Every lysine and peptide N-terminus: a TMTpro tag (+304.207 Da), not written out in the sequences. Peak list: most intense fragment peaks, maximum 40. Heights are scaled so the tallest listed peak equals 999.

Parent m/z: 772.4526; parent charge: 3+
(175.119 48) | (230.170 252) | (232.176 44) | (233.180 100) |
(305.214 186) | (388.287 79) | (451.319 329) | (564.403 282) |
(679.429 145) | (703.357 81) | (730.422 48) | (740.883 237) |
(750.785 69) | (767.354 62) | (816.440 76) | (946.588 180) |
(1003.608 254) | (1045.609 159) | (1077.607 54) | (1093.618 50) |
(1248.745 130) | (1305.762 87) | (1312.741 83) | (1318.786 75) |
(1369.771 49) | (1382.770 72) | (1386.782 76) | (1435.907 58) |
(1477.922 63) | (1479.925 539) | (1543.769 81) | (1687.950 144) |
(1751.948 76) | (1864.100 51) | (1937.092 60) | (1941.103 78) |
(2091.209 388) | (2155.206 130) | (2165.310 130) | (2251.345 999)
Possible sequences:
- M[Oxidation]EGELKGPGIDIK - 99%
PTMs: oxidation on M1; Molecular formula: C84[13C]21H178N18[15N]6O30S; Calculated monoisotopic mass: 2314.3388 Da; Share of listed intensity explained: 37%; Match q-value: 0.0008; Source protein: AHNAK nucleoprotein (Ahnak, E9Q616); Organism: Mus musculus
Peak identities:
ion	m/z
y1+	451.319
y2+	564.403
y7+	1003.608
tag ion	305.214
y6+	946.588
y3+	679.429
b11-CH4SO+	1687.950
b6-CH4SO+	1248.745
b7-CH4SO+	1305.762
b6+	1312.741
b4-CH4SO+	703.357
b5-CH4SO+	816.440
b11+	1751.948
b4+	767.354
y8+	1435.907
y12+	1864.100
b7+	1369.771

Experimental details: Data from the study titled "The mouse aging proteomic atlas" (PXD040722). Organism(s): Mus musculus. Experimental condition: strain: C57BL/6J; genotype: wild type; mixed in run: ages 6, 15, 24 and 30 months. Enzyme used for proteolysis: trypsin. Mass spectrometer: Orbitrap Fusion Lumos.